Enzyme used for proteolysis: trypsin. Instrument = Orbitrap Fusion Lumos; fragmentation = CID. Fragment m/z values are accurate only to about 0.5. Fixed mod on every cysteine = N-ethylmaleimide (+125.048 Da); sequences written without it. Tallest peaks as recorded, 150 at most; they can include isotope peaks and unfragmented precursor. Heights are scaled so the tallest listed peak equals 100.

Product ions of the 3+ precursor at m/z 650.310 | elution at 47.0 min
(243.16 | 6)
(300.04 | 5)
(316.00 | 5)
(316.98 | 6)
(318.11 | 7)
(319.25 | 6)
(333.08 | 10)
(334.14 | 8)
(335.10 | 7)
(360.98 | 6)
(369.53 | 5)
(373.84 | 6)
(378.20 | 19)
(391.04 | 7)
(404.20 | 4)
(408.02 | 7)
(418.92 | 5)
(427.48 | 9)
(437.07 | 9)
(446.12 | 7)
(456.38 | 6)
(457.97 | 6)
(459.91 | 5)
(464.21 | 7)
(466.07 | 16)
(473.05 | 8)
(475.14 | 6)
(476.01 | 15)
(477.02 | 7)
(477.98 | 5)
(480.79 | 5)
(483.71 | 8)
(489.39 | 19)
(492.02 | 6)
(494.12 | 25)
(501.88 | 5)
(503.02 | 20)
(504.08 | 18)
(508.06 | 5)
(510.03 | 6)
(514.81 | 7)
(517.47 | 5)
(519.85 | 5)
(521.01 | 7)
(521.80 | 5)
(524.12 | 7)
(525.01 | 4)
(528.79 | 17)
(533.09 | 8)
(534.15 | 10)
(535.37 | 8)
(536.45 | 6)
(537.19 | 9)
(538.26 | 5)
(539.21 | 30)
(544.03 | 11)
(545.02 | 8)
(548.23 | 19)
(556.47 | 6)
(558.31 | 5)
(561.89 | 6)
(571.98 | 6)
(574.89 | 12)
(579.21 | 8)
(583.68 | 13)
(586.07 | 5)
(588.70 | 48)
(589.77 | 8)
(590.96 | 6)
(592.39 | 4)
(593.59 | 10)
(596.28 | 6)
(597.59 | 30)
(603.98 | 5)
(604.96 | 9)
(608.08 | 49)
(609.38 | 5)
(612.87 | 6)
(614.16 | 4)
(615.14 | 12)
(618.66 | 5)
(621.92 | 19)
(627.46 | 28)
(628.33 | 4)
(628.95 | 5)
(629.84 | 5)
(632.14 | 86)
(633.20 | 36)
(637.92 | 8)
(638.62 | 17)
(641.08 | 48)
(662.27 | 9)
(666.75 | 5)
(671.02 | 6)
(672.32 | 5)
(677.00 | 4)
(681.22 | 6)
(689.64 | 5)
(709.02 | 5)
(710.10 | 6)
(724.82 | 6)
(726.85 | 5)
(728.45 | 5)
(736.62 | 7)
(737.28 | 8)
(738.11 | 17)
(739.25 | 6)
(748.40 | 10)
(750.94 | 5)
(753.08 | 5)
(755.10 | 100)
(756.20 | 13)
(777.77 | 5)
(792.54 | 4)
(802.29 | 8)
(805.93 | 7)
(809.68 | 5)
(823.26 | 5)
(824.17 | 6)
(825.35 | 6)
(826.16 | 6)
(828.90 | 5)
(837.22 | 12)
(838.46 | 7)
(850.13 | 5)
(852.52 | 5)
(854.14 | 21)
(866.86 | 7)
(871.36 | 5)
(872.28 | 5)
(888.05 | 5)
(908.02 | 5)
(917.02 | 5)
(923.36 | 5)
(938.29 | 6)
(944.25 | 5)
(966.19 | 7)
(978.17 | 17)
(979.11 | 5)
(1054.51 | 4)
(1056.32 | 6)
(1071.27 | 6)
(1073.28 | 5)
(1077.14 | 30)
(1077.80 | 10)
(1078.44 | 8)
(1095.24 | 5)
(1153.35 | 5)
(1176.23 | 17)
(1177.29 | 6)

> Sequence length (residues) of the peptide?
Residue count: 17.

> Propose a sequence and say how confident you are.
ESENQHVGDVVFNGYVR
Confidence in the match: very strong, 99%

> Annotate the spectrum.
755.10 (y6), 608.08 (y5), 588.70 (b11-H2O++), 539.21 (b10-H2O++), 597.59 (b11++), 494.12 (y4), 854.14 (y7), 378.20 (y6++), 548.23 (b10++), 978.17 (b9-H2O), 738.11 (y6-NH3), 476.01 (y4-H2O), 756.20 (y6 iso1), 837.22 (y7-NH3), 662.27 (b12-H2O++), 437.07 (y3), 824.17 (b7), 739.25 (y6-NH3 iso1), 1095.24 (b10), 979.11 (b9-H2O iso1), 459.91 (b4)

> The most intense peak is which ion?
The peak at m/z 755.10 is assigned to y6, which represents the last 6 residues (FNGYVR), charge 1+.

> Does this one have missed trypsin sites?
Missed sites: 0.

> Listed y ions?
y3, y4, y5, y6 and y7.

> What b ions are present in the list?
b4, b7, b10 and b11.